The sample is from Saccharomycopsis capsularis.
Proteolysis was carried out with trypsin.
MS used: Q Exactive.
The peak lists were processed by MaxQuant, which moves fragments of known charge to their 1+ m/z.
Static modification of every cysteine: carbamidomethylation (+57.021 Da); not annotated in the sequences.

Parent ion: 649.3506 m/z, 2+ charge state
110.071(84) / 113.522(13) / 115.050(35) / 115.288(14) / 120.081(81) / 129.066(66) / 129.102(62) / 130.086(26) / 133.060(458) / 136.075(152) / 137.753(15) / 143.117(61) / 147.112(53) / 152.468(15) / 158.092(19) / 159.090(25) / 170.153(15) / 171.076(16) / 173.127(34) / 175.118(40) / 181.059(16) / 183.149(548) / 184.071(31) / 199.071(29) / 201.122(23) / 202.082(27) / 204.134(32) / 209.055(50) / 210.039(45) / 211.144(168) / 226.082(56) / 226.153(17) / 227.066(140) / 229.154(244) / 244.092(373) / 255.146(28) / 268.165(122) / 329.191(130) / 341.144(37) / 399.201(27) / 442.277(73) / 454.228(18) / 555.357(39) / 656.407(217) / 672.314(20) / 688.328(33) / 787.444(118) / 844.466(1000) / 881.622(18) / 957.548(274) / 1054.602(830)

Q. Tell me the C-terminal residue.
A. Arginine (R).

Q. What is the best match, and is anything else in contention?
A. DQPLGMTILGPR
Assignment confidence: confident

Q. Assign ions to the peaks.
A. 158.092 y1-NH3 | 175.118 y1 | 183.149 int(PL-CO) | 211.144 int(PL) | 226.082 b2-H2O | 227.066 b2-NH3 | 244.092 b2 | 255.146 y2-NH3 | 268.165 int(PLG) | 329.191 y3 | 341.144 b3 | 399.201 int(PLGM) | 442.277 y4 | 454.228 b4 | 555.357 y5 | 656.407 y6 | 787.444 y7 | 844.466 y8 | 957.548 y9 | 1054.602 y10

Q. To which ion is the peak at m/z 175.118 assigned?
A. m/z 175.118 is assigned as y1, that is, the last residue (R), charge 1+.

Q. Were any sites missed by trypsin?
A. Zero.